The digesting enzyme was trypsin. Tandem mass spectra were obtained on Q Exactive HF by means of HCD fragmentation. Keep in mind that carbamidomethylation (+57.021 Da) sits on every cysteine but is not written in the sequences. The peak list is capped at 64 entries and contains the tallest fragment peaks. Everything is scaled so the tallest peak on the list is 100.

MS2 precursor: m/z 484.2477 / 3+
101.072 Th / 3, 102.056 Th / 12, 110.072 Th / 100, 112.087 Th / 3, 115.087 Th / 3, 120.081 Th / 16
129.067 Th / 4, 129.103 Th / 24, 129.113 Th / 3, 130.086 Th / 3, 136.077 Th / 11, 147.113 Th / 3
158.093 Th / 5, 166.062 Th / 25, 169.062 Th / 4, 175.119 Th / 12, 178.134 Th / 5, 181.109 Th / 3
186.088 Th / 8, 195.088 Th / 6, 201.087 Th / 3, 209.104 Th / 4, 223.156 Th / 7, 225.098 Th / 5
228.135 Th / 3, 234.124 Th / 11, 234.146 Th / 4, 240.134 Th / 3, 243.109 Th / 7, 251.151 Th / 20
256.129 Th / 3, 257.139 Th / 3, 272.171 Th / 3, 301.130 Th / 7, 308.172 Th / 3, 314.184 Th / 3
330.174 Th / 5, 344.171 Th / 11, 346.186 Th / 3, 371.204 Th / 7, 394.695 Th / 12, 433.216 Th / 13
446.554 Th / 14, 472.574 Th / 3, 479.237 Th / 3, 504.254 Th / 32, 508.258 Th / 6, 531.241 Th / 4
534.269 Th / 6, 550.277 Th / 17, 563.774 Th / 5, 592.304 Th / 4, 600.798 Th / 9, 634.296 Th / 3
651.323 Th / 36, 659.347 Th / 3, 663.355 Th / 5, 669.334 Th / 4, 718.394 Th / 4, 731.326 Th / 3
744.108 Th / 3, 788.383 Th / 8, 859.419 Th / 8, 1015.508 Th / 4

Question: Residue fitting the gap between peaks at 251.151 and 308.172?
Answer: Subtraction gives 57.021, which matches the residue mass of glycine (G) (57.021).

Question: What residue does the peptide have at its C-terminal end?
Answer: R = arginine.

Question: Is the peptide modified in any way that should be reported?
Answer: Modifications to report: none.

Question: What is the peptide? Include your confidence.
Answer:
#1 IHGQGVAHFASGNR	99%

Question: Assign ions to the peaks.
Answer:
immonium Q: 101.072
immonium H: 110.072
immonium R-17: 112.087
immonium F: 120.081
immonium R: 129.113
y1-17: 158.093
y1: 175.119
internal-AH-28: 181.109
internal-GQ: 186.088
internal-HG: 195.088
internal-AH: 209.104
a2: 223.156
internal-GVA: 228.135
internal-GQG: 243.109
b2: 251.151
b3: 308.172
y3: 346.186
y7(2+): 394.695
y4: 433.216
y13(3+): 446.554
y5: 504.254
y10(2+): 508.258
y11-17(2+): 563.774
y12(2+): 600.798
y6-17: 634.296
y6: 651.323
b7: 663.355
y13(2+): 669.334
y7: 788.383
y8: 859.419
y10: 1015.508